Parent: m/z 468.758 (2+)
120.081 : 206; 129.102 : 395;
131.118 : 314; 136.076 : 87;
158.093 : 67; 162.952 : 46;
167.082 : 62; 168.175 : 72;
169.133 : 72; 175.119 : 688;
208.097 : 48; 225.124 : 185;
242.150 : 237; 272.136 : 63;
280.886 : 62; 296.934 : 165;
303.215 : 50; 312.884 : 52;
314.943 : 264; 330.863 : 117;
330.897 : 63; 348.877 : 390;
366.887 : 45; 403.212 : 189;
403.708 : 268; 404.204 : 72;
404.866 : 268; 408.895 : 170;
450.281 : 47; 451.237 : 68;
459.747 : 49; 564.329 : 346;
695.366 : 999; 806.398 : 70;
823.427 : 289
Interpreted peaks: 120.081 = imm(F); 158.093 = y1-17; 175.119 = y1; 225.124 = b2-17; 242.150 = b2; 303.215 = y2; 403.708 = y6-17^2+; 450.281 = y3; 459.747 = prec-18^2+; 564.329 = y4; 695.366 = y5; 806.398 = y6-17; 823.427 = y6
Assignment: IQMNFKR (confidence 99%)
Chemical formula: C41H69N13O10S | Stretches of unproven order: none

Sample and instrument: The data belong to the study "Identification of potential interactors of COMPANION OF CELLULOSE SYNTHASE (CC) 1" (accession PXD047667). Material from Arabidopsis thaliana was analysed. Recorded for this sample: material: seedlings; time: 10 days growth; medium: liquid half-strength Murashige and Skoog with 1% sucrose; extract: microsomal fraction, anti-GFP immunoprecipitation. Proteins were subjected to digestion with trypsin. Fragmentation by HCD; spectra measured on Q Exactive HF.